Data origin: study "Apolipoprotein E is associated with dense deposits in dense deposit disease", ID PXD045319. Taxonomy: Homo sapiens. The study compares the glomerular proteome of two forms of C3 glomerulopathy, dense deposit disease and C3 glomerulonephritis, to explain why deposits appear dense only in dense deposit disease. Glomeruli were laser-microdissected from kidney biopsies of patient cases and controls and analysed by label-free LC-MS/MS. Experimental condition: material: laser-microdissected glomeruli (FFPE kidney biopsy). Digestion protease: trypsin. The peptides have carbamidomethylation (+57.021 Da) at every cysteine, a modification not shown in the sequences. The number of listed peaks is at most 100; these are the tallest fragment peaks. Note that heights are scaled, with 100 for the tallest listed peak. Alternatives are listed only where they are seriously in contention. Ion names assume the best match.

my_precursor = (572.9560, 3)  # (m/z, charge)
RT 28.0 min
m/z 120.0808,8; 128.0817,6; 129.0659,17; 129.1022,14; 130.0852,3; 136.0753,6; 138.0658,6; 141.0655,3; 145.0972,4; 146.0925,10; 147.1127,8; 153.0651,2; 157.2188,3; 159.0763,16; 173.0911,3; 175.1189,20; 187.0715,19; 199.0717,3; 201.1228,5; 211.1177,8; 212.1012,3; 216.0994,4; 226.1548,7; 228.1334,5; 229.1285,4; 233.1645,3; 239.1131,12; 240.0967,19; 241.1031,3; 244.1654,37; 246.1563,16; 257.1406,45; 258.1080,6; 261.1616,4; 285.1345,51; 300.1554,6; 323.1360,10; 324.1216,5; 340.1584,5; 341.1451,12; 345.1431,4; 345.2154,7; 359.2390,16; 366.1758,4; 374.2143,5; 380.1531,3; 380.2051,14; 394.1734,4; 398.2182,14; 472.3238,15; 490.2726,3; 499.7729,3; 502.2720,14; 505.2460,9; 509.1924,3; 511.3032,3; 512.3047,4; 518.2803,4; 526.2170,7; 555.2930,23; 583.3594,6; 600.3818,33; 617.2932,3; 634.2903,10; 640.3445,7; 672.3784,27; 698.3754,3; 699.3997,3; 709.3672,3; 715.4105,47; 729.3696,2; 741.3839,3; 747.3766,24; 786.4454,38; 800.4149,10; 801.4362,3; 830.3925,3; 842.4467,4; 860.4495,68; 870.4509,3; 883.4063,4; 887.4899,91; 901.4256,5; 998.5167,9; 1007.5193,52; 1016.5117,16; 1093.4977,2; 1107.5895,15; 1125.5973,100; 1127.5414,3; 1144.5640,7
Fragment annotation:
* 175.1189 = y1
* 246.1563 = y2
* 374.2143 = y3
* 502.2720 = y4
* 672.3784 = y6
* 1016.5117 = y9
* 187.0715 = b2
* 300.1554 = b3
* 830.3925 = b8
* 229.1285 = y2-NH3
* 870.4509 = y8-NH3
* 159.0763 = a2
Interpretation: DALSSVQESQVAQQAR [90%]
Modifications: none
Monoisotopic mass: 1715.8438 Da
Precursor error: +1.4 ppm
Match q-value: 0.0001
Protein match: Apolipoprotein C-III (APOC3, P02656)